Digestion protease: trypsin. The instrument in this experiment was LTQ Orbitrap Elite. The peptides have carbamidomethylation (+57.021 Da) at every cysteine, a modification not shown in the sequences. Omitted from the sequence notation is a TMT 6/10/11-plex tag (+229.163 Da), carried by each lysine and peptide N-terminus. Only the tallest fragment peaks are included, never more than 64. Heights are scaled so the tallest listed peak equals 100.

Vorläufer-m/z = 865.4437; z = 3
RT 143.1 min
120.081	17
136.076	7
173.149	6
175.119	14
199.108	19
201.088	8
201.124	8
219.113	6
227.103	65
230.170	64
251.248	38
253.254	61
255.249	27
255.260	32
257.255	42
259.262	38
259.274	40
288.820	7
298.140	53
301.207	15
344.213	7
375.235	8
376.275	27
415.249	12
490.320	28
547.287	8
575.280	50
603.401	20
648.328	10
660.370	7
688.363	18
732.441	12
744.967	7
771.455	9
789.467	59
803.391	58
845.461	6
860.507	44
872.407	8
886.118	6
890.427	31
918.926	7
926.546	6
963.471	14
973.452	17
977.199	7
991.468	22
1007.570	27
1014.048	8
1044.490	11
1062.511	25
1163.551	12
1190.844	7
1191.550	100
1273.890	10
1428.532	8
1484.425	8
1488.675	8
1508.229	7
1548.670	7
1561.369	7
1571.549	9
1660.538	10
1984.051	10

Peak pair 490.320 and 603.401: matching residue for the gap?
The gap comes to 113.081. The residue that fits is leucine or isoleucine (L/I), residue mass 113.084.

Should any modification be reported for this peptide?
No, there is none to report.

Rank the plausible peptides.
ANCIDSTAEPEAVFAGELNK (99%)

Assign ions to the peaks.
376.28 y1; 490.32 y2; 603.40 y3; 732.44 y4; 789.47 y5; 860.51 y6; 1007.57 y7; 301.21 b1; 415.25 b2; 575.28 b3; 688.36 b4; 803.39 b5; 890.43 b6; 991.47 b7; 1062.51 b8; 1191.55 b9; 1488.68 b12; 771.46 y5-H2O; 872.41 b6-H2O; 973.45 b7-H2O; 1044.49 b8-H2O; 547.29 a3; 660.37 a4; 963.47 a7; 1163.55 a9; 199.11 internal EP-CO; 201.09 internal AE; 219.11 internal FA; 227.10 internal EP; 298.14 internal AEP; 120.08 immonium F; 230.17 tag ion

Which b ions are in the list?
b1, b2, b3, b4, b5, b6, b7, b8, b9 and b12.

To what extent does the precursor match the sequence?
Error in ppm: -0.3 (calculated m/z 865.4439).

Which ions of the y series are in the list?
y1, y2, y3, y4, y5, y6 and y7.

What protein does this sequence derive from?
rRNA 2'-O-methyltransferase fibrillarin (MGAL_10B073723, A0A8B6ENU1), residues 261 to 280.